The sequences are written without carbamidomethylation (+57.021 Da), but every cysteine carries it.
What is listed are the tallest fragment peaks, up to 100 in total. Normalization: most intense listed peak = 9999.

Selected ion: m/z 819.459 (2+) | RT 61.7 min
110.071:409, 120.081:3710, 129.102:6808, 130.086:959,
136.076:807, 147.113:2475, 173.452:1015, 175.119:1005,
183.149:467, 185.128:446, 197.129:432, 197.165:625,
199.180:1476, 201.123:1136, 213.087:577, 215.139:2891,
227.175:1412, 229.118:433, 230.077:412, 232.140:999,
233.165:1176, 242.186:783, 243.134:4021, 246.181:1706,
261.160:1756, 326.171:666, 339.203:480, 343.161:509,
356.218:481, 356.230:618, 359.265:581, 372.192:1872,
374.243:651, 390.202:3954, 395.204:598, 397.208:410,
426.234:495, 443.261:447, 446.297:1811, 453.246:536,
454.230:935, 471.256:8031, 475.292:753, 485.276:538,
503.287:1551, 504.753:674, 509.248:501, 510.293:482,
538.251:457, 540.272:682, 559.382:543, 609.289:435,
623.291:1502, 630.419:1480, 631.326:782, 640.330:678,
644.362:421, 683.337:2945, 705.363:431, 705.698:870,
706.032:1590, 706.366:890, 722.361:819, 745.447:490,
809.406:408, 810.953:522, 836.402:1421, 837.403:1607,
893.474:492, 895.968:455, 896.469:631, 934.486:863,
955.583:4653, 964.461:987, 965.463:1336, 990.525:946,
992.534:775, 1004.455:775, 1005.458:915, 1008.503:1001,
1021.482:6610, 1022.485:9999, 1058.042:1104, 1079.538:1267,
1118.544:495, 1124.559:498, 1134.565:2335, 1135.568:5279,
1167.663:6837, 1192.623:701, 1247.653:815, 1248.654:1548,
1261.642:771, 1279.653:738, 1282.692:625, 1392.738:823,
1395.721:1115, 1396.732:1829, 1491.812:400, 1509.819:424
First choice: KINDPDPLDAISLVK
Match confidence: 99%
Other possibilities: -
Calculated monoisotopic mass: 1636.9036 Da | Matched intensity: 41% | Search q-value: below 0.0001 | Protein: Pyridoxine 5'-phosphate synthase (pdxJ, A0AA86DZK6) | Protein's organism: Sulfurospirillum multivorans | Neutral mass: 1636.903 Da
Assigned peaks:
y1 +K	147.113
y2 +V	246.181
y3 +L	359.265
y4 +S	446.297
y5 +I	559.382
y6 +A	630.419
y7 +D	745.447
y9 +PL	955.583
y11 +PD	1167.663
y12 +D	1282.692
y13 +N	1396.732
y14 +I	1509.819
b2 +KI	242.186
b3 +N	356.230
b4 +D	471.256
b6 +PD	683.337
b8 +PL	893.474
b9 +D	1008.503
b9^2	504.753
b10 +A	1079.538
b10^2	540.272
b11 +I	1192.623
b12 +S	1279.653
b12^2	640.330
b13 +L	1392.738
b14 +V	1491.812
y1-H2O	129.102
y1-NH3	130.086
b3-NH3	339.203
b4-H2O	453.246
b4-NH3	454.230
b12-H2O	1261.642
b12-H2O^2	631.326
a4	443.261
parent-NH3^2	810.953
int. DPL	326.171
int. IND	343.161
int. PLDA	397.208
int. PLDAI	510.293
int. PDPLD	538.251
int. PDPLDA	609.289

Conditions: Species listed for the study: Sulfurospirillum multivorans and Sulfurospirillum cavolei NBRC 109482. Recorded for this sample: material: cells; extract: crude extract, short SDS gel cleanup. The proteins underwent trypsin digestion. Acquired on Orbitrap Fusion with HCD.